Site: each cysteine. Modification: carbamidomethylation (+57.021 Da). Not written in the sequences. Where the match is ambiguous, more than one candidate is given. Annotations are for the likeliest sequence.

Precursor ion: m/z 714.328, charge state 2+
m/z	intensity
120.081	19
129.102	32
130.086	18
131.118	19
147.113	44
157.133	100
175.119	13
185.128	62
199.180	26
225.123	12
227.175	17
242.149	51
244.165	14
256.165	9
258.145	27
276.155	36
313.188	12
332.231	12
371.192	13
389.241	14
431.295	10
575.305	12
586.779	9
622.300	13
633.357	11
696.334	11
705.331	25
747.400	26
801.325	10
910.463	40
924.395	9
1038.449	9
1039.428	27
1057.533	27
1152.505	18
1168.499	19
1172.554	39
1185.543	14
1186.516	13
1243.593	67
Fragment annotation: y1-H2O+ (129.10); y1-NH3+ (130.09); y1+ (147.11); b2-NH3+ (225.12); b2+ (242.15); y2-H2O+ (258.15); y2+ (276.16); b3+ (313.19); y3+ (389.24); y5+ (575.31); p-H2O++ (705.33); y7+ (801.33); b10+ (924.40); b11+ (1039.43); b12+ (1152.51); y12-H2O+ (1168.50); y12+ (1186.52)
Candidate sequences:
* IQASGGLSDADIEK plus an aluminium ion in place of three protons (+23.958 Da), site not determined (0.90)
Neutral mass: 1426.641 Da

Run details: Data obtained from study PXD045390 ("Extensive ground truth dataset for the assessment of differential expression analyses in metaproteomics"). FASP (pure cultures, matrix 1) or S-Trap (matrices 2, 3) lysis and tryptic digestion, C18 desalting; peptides mixed at defined ratios; 1 µg on 75 cm C18 nanoLC, 140 min gradient, Orbitrap Exploris 480 DDA top15. Digest: trypsin. Acquired on Orbitrap Exploris 480 with HCD.